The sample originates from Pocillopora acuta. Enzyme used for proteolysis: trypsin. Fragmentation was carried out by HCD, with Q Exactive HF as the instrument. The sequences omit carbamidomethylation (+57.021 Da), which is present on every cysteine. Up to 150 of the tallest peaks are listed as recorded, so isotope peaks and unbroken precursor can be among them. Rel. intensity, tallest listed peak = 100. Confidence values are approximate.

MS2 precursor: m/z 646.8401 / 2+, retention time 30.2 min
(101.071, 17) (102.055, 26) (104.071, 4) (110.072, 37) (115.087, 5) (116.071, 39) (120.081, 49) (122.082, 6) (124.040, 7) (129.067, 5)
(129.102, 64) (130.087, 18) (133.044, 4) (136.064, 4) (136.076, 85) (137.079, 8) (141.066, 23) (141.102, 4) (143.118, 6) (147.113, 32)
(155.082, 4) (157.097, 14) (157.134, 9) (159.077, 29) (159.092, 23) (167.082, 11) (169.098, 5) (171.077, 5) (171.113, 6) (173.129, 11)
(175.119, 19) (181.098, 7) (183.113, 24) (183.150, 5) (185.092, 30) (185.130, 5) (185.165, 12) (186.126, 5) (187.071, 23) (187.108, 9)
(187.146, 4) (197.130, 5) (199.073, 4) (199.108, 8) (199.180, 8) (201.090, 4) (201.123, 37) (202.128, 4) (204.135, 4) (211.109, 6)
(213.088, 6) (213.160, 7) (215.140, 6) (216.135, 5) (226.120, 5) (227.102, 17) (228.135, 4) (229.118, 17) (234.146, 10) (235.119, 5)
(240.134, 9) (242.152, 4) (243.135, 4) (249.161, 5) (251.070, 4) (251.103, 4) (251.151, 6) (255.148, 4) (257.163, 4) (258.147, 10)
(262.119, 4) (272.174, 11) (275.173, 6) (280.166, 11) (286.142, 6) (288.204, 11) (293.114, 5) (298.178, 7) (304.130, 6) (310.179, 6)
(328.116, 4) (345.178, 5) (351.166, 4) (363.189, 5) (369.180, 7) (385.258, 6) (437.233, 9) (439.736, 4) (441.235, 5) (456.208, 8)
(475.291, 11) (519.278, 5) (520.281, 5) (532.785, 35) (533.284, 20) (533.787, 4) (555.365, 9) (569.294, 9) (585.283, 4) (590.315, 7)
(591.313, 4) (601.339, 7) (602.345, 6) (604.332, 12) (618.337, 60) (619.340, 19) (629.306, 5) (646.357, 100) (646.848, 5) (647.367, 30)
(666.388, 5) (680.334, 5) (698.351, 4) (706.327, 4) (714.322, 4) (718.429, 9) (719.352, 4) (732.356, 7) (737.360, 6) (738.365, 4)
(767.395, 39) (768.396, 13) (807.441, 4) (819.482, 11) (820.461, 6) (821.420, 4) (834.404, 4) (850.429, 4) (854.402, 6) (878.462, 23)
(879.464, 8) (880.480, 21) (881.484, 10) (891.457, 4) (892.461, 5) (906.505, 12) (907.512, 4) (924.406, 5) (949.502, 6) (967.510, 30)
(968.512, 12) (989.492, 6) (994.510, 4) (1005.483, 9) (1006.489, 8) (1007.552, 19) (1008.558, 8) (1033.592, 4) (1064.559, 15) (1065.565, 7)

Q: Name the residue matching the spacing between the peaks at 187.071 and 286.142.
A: Measured gap 99.071 versus residue mass 99.068: a match to valine (V).

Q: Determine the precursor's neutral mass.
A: 1291.666 Da, calculated as (m/z − 1.00728) × 2.

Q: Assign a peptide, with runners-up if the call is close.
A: EGVTSTYGIIPR 0.90

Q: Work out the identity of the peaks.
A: {"102.055": "a1", "136.076": "imm. Y", "137.079": "imm. Y iso1", "159.077": "a2", "175.119": "y1", "187.071": "b2", "255.148": "y2-NH3", "258.147": "a3", "272.174": "y2", "286.142": "b3", "345.178": "internal GVTS", "369.180": "b4-H2O", "385.258": "y3", "456.208": "b5-H2O", "555.365": "y5", "646.848": "parent++", "718.429": "y6", "819.482": "y7", "906.505": "y8", "907.512": "y8 iso1", "1007.552": "y9", "1008.558": "y9 iso1"}

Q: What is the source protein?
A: ZP domain-containing protein (pdam_00010586, A0A3M6UU79, Pocillopora damicornis), residues 897 to 908; number of other genes with the same peptide: 1.

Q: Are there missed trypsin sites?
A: None present.

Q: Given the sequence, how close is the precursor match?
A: Expected m/z 646.8459; deviation -8.9 ppm.